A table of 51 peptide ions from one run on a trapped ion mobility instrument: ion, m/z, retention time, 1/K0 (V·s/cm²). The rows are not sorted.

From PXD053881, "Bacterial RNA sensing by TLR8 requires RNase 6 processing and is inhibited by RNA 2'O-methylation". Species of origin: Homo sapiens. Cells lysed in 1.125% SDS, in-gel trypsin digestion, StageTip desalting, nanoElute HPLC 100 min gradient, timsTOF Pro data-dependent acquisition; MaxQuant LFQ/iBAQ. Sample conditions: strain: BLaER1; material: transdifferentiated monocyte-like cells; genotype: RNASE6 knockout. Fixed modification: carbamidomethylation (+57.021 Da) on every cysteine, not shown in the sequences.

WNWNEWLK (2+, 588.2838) RT 80.5 min; 1/K0 = 0.907
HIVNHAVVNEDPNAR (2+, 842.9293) RT 9.7 min; 1/K0 = 1.054
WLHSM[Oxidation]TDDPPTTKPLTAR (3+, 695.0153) RT 28.7 min; 1/K0 = 0.877
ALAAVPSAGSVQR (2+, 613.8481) RT 30.0 min; 1/K0 = 0.902
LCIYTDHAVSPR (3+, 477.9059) RT 30.6 min; 1/K0 = 0.806
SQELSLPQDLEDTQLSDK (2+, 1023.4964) RT 69.5 min; 1/K0 = 1.176
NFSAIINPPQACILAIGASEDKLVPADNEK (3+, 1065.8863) RT 84.5 min; 1/K0 = 1.085
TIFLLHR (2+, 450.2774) RT 37.9 min; 1/K0 = 0.797
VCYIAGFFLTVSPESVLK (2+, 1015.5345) RT 91.6 min; 1/K0 = 1.196
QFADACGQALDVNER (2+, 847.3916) RT 40.4 min; 1/K0 = 1.034
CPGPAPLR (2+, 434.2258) RT 12.8 min; 1/K0 = 0.785
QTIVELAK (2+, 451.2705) RT 37.6 min; 1/K0 = 0.796
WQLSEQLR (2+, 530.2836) RT 47.1 min; 1/K0 = 0.860
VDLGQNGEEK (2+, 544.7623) RT 9.9 min; 1/K0 = 0.865
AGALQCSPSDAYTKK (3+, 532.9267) RT 14.7 min; 1/K0 = 0.786
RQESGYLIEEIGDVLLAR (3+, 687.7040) RT 89.1 min; 1/K0 = 0.959
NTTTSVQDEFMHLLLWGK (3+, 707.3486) RT 90.2 min; 1/K0 = 0.879
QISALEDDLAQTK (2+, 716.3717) RT 48.3 min; 1/K0 = 0.999
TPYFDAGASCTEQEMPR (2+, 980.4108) RT 50.0 min; 1/K0 = 1.114
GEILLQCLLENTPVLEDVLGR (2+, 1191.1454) RT 92.0 min; 1/K0 = 1.292
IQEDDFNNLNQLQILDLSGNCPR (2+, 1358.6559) RT 84.8 min; 1/K0 = 1.344
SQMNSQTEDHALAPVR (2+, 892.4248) RT 19.5 min; 1/K0 = 1.140
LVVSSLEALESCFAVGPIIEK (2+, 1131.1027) RT 90.6 min; 1/K0 = 1.235
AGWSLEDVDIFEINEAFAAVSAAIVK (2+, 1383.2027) RT 95.3 min; 1/K0 = 1.398
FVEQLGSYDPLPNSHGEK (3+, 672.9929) RT 56.1 min; 1/K0 = 0.849
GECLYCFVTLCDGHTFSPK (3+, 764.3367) RT 73.7 min; 1/K0 = 0.979
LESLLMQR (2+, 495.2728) RT 41.4 min; 1/K0 = 0.840
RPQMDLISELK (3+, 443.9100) RT 51.5 min; 1/K0 = 0.745
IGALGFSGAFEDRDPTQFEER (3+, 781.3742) RT 70.8 min; 1/K0 = 0.922
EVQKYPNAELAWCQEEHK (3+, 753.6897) RT 37.8 min; 1/K0 = 0.964
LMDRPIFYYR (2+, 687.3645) RT 52.0 min; 1/K0 = 1.005
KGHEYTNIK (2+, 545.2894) RT 2.8 min; 1/K0 = 0.860
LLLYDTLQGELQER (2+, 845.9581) RT 79.3 min; 1/K0 = 1.098
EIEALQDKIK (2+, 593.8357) RT 22.4 min; 1/K0 = 0.917
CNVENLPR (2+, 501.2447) RT 16.6 min; 1/K0 = 0.851
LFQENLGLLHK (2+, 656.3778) RT 54.2 min; 1/K0 = 0.962
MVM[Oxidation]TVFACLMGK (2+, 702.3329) RT 75.8 min; 1/K0 = 0.979
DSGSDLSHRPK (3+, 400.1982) RT 2.9 min; 1/K0 = 0.685
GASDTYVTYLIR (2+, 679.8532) RT 66.1 min; 1/K0 = 0.970
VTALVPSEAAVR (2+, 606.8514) RT 39.4 min; 1/K0 = 0.916
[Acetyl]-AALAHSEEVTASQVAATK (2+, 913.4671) RT 34.6 min; 1/K0 = 1.157
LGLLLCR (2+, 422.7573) RT 51.4 min; 1/K0 = 0.773
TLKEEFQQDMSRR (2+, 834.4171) RT 32.4 min; 1/K0 = 1.088
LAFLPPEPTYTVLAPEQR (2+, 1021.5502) RT 82.9 min; 1/K0 = 1.206
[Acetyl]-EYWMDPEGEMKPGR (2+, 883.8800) RT 64.6 min; 1/K0 = 1.064
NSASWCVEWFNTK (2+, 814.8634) RT 73.6 min; 1/K0 = 1.035
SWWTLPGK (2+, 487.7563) RT 66.2 min; 1/K0 = 0.796
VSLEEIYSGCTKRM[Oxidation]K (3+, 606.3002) RT 68.7 min; 1/K0 = 0.843
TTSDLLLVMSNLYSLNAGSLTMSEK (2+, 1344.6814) RT 95.1 min; 1/K0 = 1.374
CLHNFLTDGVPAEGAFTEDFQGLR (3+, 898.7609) RT 83.8 min; 1/K0 = 0.975
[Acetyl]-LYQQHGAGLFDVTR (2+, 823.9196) RT 63.6 min; 1/K0 = 1.078